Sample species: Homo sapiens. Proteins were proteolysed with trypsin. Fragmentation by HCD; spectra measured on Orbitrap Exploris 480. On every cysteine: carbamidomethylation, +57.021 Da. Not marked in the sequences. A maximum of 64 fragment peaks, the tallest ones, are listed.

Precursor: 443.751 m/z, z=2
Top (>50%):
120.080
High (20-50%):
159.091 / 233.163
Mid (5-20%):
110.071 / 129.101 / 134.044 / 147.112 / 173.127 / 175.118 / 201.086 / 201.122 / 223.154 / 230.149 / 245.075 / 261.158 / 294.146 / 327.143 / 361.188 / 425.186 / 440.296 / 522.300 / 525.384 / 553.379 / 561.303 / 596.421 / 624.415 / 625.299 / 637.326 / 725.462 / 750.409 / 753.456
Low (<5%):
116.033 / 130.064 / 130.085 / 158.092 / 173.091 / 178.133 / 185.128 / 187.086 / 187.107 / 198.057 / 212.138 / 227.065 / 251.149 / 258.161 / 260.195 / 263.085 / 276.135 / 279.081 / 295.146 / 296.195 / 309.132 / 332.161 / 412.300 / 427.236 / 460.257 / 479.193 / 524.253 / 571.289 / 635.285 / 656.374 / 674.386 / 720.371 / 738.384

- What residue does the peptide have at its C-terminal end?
  Residue: aspartate (D).

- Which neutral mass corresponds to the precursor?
  Taking the proton mass 1.00728 off the m/z and then multiplying by 2 gives 885.487 Da.

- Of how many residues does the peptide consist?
  8 amino acid residues.

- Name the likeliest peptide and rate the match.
  RGLILAED
Match confidence: 98%

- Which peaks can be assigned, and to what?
  624.415 b6, 553.379 b5, 596.421 a6, 245.075 y2-H2O, 134.044 y1, 440.296 b4, 525.384 a5, 725.462 a7, 753.456 b7, 412.300 a4, 116.033 y1-H2O, 212.138 b4-NH3++, 263.085 y2

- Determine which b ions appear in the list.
  b4, b5, b6 and b7.